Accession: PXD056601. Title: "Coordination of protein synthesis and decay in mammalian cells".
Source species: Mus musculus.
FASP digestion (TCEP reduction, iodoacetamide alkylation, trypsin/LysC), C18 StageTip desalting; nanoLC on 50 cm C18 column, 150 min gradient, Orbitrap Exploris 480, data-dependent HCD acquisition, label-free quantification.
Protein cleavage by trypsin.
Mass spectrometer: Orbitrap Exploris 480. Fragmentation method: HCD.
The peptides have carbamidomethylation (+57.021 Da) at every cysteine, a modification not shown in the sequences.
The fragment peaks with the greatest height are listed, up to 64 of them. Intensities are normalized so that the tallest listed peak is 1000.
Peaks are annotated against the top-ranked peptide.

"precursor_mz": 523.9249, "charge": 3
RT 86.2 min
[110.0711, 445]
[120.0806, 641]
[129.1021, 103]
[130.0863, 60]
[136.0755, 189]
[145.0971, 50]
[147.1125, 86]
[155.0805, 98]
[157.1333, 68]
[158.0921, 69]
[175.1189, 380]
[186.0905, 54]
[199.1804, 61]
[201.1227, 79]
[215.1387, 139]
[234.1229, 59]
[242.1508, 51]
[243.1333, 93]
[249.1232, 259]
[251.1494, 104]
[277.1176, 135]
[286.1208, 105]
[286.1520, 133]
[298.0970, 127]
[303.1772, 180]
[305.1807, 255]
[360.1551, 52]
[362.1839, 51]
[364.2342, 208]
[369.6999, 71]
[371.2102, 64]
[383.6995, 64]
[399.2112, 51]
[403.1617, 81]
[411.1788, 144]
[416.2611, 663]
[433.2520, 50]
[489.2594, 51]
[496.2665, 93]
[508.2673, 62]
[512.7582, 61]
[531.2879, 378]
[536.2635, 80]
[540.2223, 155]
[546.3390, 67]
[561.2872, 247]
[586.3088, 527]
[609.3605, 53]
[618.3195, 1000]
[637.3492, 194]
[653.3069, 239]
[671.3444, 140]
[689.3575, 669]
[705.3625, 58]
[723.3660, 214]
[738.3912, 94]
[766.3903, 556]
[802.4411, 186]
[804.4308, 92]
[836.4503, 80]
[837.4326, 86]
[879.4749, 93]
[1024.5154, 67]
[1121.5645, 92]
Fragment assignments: 175.1189: y1 | 489.2594: y4 | 586.3088: y5 | 723.3660: y6 | 362.1839: y6++ | 836.4503: y7 | 1024.5154: y9 | 512.7582: y9++ | 1121.5645: y10 | 561.2872: y10++ | 277.1176: b2 | 158.0921: y1-NH3 | 360.1551: b3-H2O | 249.1232: a2 | 286.1208: int. PGM | 536.2635: int. PGMIH | 110.0711: imm(H) | 120.0806: imm(F)
Candidate sequences:
- FETAPGMIHPGAWR: secure, 99%
Theoretical neutral mass: 1568.7558 Da
Precursor error: -1.9 ppm
Bonds covered: 8 of 13
Protein match: Isoform 5 of Ubiquitin-associated protein 2-like (Ubap2l, Q80X50-5)
Observed mass: 1568.753 Da
Order not shown by the fragments: F1-E2, T3-A4, G6-M7, G11-W13
Further peaks fit a co-eluting peptide: ILHCLELASDIQR/3 at m/z 523.28, with 303.1772: y2 | 364.2342: b3 | 416.2611: y3 | 531.2879: y4 | 618.3195: y5 | 637.3492: b5 | 689.3575: y6 | 766.3903: b6 | 802.4411: y7 | 879.4749: b7